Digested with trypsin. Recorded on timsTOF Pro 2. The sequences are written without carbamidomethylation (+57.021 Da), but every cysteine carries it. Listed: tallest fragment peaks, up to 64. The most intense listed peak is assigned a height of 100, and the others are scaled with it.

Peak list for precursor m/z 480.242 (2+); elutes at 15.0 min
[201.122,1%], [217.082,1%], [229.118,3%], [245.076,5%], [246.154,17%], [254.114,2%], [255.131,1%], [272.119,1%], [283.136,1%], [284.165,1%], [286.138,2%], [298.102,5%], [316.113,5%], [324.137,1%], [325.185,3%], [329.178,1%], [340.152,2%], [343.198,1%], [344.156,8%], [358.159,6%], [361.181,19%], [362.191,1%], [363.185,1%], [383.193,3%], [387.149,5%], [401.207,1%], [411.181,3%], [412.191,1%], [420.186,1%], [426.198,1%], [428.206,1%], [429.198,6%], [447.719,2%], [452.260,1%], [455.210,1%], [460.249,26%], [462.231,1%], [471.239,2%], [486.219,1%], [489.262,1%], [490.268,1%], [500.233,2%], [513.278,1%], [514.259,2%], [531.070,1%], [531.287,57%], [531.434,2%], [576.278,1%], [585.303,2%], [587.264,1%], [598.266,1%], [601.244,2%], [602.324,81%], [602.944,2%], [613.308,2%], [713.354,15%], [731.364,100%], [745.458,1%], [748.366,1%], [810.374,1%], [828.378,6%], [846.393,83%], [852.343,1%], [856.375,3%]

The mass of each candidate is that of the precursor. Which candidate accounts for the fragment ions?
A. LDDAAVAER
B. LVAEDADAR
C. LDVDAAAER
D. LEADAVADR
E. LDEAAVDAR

E, peptide LDEAAVDAR.

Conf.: 0.99
Explained peaks: 246.15 is y2, 361.18 is y3, 460.25 is y4, 531.29 is y5, 602.32 is y6, 731.36 is y7, 846.39 is y8, 229.12 is b2, 358.16 is b3, 429.20 is b4, 500.23 is b5, 344.16 is y3-NH3, 513.28 is y5-H2O, 514.26 is y5-NH3, 585.30 is y6-NH3, 713.35 is y7-H2O, 828.38 is y8-H2O, 340.15 is b3-H2O, 411.18 is b4-H2O, 201.12 is a2, 471.24 is precursor-H2O 2+, 217.08 is internal-DE-CO, 245.08 is internal-DE, 286.14 is internal-AVD, 298.10 is internal-DEA-H2O, 316.11 is internal-DEA, 387.15 is internal-DEAA